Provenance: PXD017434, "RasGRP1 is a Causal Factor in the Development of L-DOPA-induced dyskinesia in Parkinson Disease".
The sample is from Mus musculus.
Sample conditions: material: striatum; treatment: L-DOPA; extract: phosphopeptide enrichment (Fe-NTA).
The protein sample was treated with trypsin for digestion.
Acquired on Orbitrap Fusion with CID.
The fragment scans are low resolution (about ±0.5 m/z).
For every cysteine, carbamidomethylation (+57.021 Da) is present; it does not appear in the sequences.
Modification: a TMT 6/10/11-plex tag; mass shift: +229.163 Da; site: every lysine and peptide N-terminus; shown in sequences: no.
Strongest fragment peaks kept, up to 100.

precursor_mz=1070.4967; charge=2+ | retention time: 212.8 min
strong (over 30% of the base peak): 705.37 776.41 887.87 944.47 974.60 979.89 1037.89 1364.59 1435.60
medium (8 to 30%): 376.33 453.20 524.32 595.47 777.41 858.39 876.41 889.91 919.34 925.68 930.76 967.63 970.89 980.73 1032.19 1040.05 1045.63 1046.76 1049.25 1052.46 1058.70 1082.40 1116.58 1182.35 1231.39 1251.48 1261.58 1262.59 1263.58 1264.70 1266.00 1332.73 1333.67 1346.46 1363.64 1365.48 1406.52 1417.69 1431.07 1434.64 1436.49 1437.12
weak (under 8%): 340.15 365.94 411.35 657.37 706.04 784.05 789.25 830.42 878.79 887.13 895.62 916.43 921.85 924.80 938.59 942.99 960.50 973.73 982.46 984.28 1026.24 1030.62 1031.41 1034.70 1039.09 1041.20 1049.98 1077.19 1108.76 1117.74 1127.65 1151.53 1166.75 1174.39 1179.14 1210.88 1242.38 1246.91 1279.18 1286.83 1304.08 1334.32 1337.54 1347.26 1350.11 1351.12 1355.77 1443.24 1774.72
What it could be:
1) TFCGT(ph)PDYIAPEIIAY (65%)
2) T(ph)FCGTPDYIAPEIIAY (30%)
These differ only in where the modification sits.
Labelled peaks (first sequence): 705.37 y6+, 776.41 y7+, 777.41 y7+ isotope, 858.39 b5-H2O+, 876.41 b5+, 1052.46 y9+, 1251.48 b8+, 1264.70 y11+, 1337.54 b10-H3PO4+, 1364.59 b9+, 1365.48 b9+ isotope, 1417.69 b10-H2O+, 1434.64 b11-H3PO4+, 1435.60 b10+, 1436.49 b10+ isotope, 1774.72 b13+